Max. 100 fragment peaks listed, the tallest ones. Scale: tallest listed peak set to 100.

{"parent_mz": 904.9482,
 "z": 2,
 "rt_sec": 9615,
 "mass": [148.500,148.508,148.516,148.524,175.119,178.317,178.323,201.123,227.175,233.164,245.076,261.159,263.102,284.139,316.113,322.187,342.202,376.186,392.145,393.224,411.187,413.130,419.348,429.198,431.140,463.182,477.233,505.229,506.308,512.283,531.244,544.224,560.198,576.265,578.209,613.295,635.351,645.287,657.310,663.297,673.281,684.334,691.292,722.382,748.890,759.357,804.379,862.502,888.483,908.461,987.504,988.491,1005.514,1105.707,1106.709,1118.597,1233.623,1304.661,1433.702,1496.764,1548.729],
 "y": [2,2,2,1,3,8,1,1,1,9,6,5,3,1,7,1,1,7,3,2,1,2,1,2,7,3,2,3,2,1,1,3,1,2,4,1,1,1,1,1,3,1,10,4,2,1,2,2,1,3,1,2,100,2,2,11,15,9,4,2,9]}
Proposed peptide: LFDEADIPWSELAFR
Assignment confidence: 99%
Next best: none
Modified residues: none | Molecular formula: C85H121N19O25 | Precursor mass error: +2.1 ppm | Share of listed intensity explained: 83% | Bond coverage: 13 of 14 | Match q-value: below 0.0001
Peak identities: y_1 (175.12), a_2 (233.16), internal DE (245.08), b_2 (261.16), internal FD (263.10), internal PW (284.14), internal DEA (316.11), y_2 (322.19), b_3 (376.19), internal FDE (392.15), y_3 (393.22), internal EADI (429.20), internal DEAD (431.14), internal FDEA (463.18), a_4 (477.23), b_4 (505.23), y_4 (506.31), b_5 (576.27), internal PWSEL (613.30), y_5 (635.35), a_6 (663.30), b_6-H2O (673.28), internal PWSELA (684.33), b_6 (691.29), y_6 (722.38), b_7 (804.38), y_7 (908.46), y_8-H2O (987.50), y_8-NH3 (988.49), y_8 (1005.51), y_9 (1118.60), y_10 (1233.62), y_11 (1304.66), y_12 (1433.70), y_13 (1548.73)

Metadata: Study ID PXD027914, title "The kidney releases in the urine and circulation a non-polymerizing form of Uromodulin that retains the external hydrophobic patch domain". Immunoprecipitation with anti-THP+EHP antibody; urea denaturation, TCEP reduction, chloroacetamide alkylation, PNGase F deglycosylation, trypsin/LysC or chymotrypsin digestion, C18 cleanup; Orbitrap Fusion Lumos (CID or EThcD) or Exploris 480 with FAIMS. Sample details: organism: Homo sapiens; method: Orbitrap Fusion Lumos, trypsin digest, EThcD. The proteins had been digested by trypsin. Tandem mass spectra were obtained by HCD.